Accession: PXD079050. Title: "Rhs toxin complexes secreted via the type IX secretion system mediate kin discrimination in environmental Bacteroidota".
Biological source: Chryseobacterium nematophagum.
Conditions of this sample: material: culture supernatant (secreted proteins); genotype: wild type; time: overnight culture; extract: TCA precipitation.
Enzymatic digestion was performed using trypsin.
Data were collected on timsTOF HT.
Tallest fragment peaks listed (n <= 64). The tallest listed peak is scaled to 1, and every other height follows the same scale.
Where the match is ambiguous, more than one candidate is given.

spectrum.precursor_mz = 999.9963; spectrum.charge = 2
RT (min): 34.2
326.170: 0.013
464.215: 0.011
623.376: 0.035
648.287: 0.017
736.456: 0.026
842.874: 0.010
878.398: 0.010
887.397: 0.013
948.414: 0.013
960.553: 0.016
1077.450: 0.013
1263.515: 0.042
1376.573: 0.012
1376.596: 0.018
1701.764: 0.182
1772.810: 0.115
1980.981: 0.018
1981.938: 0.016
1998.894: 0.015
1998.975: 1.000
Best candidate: ILAPEVIGEEHYNC[+57.0215]AQR, probable, 90%
Elemental formula: C86H135N25O28S
Theoretical neutral mass: 1997.9629 Da
Precursor mass error: +7.6 ppm
Backbone bonds with an ion: 7 of 16
Species: Chryseobacterium nematophagum
Labelled peaks:
326.170: 0.013 <int PEV>
464.215: 0.011 <unassigned>
623.376: 0.035 <b6>
648.287: 0.017 <y5>
736.456: 0.026 <b7>
842.874: 0.010 <y14-NH3 2+>
878.398: 0.010 <y15-NH3 2+>
887.397: 0.013 <unassigned>
948.414: 0.013 <y7>
960.553: 0.016 <unassigned>
1077.450: 0.013 <y8>
1263.515: 0.042 <y10>
1376.573: 0.012 <unassigned>
1376.596: 0.018 <y11>
1701.764: 0.182 <y14>
1772.810: 0.115 <y15>
1980.981: 0.018 <unassigned>
1981.938: 0.016 <unassigned>
1998.894: 0.015 <unassigned>
1998.975: 1.000 <parent>